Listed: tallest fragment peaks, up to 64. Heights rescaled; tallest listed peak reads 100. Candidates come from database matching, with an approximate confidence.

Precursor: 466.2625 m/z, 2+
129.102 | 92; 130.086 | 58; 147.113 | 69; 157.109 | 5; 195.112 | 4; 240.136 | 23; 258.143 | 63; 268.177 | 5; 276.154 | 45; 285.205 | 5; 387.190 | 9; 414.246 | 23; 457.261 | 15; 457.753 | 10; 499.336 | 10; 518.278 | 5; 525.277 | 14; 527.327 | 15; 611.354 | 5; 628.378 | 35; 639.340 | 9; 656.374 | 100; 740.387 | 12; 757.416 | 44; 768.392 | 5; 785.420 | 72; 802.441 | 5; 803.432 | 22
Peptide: RKELEEK
Assignment confidence: 60%
Alternative assignments: none
Precursor neutral mass: 930.510 Da
Ions assigned:
129.102 → y(1)-H2O+
130.086 → y(1)-NH3+
147.113 → y(1)+
258.143 → y(2)-H2O+
268.177 → b(2)-NH3+
276.154 → y(2)+
285.205 → b(2)+
387.190 → y(3)-H2O+
414.246 → b(3)+
457.261 → precursor-H2O++
457.753 → precursor-NH3++
499.336 → a(4)+
518.278 → y(4)+
527.327 → b(4)+
628.378 → a(5)+
639.340 → b(5)-NH3+
656.374 → b(5)+
757.416 → y(6)-H2O+
768.392 → b(6)-NH3+
785.420 → b(6)+

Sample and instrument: This sample is of Rattus norvegicus origin. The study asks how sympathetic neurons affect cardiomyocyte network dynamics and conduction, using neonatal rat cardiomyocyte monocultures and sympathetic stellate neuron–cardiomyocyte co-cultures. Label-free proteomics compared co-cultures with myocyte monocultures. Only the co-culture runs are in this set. Digested with trypsin. Instrument of acquisition: Q Exactive.